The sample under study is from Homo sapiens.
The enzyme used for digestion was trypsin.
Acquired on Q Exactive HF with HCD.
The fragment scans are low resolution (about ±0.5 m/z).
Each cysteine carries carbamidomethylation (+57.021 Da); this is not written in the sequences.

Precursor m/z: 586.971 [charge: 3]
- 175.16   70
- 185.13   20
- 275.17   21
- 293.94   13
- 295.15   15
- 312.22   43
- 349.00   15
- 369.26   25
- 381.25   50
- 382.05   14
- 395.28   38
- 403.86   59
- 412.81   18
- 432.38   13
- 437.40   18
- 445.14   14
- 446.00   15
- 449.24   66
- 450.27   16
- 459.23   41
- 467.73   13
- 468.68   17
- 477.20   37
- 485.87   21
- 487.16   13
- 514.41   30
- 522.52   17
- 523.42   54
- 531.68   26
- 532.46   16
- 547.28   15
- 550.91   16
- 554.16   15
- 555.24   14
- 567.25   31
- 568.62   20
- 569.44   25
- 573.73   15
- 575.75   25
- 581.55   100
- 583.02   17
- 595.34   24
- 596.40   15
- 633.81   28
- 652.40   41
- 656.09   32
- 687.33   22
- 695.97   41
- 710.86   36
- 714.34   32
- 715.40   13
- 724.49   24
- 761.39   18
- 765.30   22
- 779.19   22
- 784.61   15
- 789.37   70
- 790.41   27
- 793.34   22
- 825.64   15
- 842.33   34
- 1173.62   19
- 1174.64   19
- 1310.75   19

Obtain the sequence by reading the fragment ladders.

Neutral mass 1757.891 Da (precursor m/z 586.971, 3+).

y ions: C-terminus first, starting mass water plus a proton (19.018):
y1 175.16: +156.14 = R
y2 312.22: +137.06 = H
y3 449.24: +137.02 = H
y5 714.34: +265.10 = possibly H + K/Q (order not shown)
y6 842.33: +127.99 = K/Q
Step from the final y ion to the whole peptide (MH+): 916.57 = a stretch that the mass alone does not identify

We read the b series from the N-terminus, starting from a proton (1.007):
b(n) 369.26: +368.25 = a stretch that the mass alone does not identify
b(n) 595.34: +226.08 = possibly E + P, or L/I + L/I (order not shown)
b(n) 652.40: +57.06 = G
b(n) 789.37: +136.97 = H
b(n) 1173.62: +384.25 = a stretch that the mass alone does not identify
b(n) 1310.75: +137.13 = H
Last b -> MH+ - H2O (whole peptide): 430.14 = a stretch that the mass alone does not identify

Given the precursor mass, the b ion at 789.37 and the y ion at 842.33 break bonds that are 128.21 apart: K/Q
Given the precursor mass, the b ion at 1173.62 and the y ion at 714.34 break bonds that are 128.05 apart: K/Q

Putting the steps together: [368.25][226.08]GH(K/Q)(K/Q)(K/Q)HHHR. This is not a full sequence.

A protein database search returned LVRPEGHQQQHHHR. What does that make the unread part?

The gap of 368.25 is LVR, calculated 368.254.
The gap of 226.08 is PE, calculated 226.095.
Total: 1757.893 Da calculated, 1757.891 Da from the precursor.

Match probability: 0.99
Peak assignments: 175.16: y_1 | 185.13: a_2 or b_3²⁺ | 293.94: y_4²⁺ | 295.15: y_2-NH3 | 312.22: y_2 | 369.26: b_3 | 395.28: b_7²⁺ | 449.24: y_3 | 450.27: y_3 isotope | 459.23: b_8²⁺ | 485.87: y_7²⁺ | 514.41: b_9-H2O²⁺ | 523.42: b_9²⁺ | 554.16: y_8²⁺ | 583.02: y_9²⁺ | 595.34: b_5 | 652.40: b_6 | 656.09: b_11²⁺ | 695.97: y_11²⁺ | 714.34: y_5 | 715.40: y_5 isotope | 724.49: b_12²⁺ | 789.37: b_7 | 790.41: b_7 isotope | 793.34: b_13²⁺ | 842.33: y_6 | 1173.62: b_10 | 1310.75: b_11